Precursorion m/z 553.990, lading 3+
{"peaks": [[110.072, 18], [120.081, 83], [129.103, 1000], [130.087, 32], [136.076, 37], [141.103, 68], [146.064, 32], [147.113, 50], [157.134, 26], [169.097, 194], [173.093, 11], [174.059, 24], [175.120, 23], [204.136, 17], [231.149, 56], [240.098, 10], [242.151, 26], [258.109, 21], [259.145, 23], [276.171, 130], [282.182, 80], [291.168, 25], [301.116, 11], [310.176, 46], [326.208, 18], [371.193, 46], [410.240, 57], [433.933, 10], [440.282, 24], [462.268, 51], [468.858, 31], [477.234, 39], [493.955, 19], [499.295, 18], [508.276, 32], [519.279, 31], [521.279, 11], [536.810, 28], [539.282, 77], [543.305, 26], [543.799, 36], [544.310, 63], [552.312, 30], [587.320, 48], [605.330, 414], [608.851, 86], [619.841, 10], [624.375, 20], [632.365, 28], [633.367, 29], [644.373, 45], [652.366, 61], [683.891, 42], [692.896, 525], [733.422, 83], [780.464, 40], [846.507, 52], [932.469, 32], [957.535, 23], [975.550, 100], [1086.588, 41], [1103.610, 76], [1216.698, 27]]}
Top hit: FKPAIQELKPPTYK 0.99
Mods: none; Molecular formula: C80H126N18O20; Matched intensity: 85%; Bond coverage: 11 of 13; Organism: Homo sapiens; Precursor neutral mass: 1658.948 Da
Peak labels: 147.113 y1 +K, 310.176 y2 +Y, 508.276 y4 +PT, 605.330 y5 +P, 733.422 y6 +K, 846.507 y7 +L, 975.550 y8 +E, 1103.610 y9 +Q, 552.312 y9(2+), 1216.698 y10 +I, 608.851 y10(2+), 644.373 y11(2+) +A, 692.896 y12(2+) +P, 462.268 y12(3+), 276.171 b2 +FK, 129.103 y1-H2O, 130.087 y1-NH3, 587.320 y5-H2O, 957.535 y8-H2O, 1086.588 y9-NH3, 543.305 y9-H2O(2+), 543.799 y9-NH3(2+), 683.891 y12-H2O(2+), 259.145 b2-NH3, 141.103 PA-CO internal, 169.097 PA internal, 240.098 QE-H2O internal, 242.151 IQ internal, 258.109 QE internal, 282.182 PAI internal, 371.193 IQE internal, 410.240 PAIQ internal, 539.282 PAIQE internal, 652.366 PAIQEL internal, 120.081 Imm-F, 136.076 Imm-Y

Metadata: The material is from Homo sapiens. Fragment ions were generated by HCD.